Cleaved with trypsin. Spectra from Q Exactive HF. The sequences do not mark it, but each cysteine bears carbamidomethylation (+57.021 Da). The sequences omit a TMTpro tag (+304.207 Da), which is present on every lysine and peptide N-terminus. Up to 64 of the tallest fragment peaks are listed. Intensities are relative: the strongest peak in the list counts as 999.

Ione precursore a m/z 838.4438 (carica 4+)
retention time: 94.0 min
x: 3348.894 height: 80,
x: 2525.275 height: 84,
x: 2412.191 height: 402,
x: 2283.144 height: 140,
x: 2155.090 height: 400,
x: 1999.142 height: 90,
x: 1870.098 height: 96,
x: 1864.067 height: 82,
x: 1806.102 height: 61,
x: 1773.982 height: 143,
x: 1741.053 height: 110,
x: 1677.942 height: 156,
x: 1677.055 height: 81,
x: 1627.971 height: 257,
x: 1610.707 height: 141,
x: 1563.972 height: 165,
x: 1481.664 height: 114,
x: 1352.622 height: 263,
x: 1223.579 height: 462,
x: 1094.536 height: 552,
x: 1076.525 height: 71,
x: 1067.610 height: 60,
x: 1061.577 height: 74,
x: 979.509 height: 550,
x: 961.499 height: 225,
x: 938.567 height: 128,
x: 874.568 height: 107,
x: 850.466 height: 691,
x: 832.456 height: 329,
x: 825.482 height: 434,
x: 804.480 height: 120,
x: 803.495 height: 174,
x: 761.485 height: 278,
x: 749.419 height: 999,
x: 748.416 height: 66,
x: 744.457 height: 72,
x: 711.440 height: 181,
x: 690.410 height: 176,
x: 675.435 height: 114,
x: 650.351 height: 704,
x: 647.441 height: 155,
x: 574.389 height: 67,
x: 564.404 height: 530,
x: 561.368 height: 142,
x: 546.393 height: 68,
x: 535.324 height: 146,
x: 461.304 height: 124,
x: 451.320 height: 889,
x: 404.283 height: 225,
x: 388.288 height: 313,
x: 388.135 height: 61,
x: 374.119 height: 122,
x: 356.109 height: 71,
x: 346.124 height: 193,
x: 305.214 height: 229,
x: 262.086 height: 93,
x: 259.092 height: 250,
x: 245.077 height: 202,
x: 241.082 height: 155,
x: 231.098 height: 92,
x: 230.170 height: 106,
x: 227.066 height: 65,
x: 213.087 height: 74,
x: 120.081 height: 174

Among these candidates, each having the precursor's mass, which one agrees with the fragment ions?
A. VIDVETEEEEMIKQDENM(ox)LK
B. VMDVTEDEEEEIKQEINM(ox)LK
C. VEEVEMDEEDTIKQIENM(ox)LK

B, that is, VMDVTEDEEEEIKQEINM(ox)LK.

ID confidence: secure
What each peak is: 213.09 internal TE-H2O, 227.07 internal ED-H2O, 231.10 internal TE, 241.08 internal EE-H2O, 245.08 internal ED, 259.09 internal EE, 262.09 internal NM(ox), 305.21 cleaved tag, 346.12 internal TED, 356.11 internal EDE-H2O, 374.12 internal EDE, 388.14 internal EEE, 404.28 b1, 451.32 y1, 535.32 b2, 546.39 y2-H2O, 561.37 internal KQ, 564.40 y2, 647.44 y3-CH4SO, 650.35 b3, 675.44 internal EIK, 690.41 internal KQE, 711.44 y3, 749.42 b4, 761.49 y4-CH4SO, 803.50 internal EIKQ, 804.48 internal EEIK, 825.48 y4, 832.46 b5-H2O, 850.47 b5, 874.57 y5-CH4SO, 938.57 y5, 961.50 b6-H2O, 979.51 b6, 1067.61 y6, 1076.53 b7-H2O, 1094.54 b7, 1223.58 b8, 1352.62 b9, 1481.66 b10, 1563.97 y8-CH4SO, 1610.71 b11, 1627.97 y8, 1677.06 y9-CH4SO, 1741.05 y9, 1806.10 y10-CH4SO, 1870.10 y10, 1999.14 y11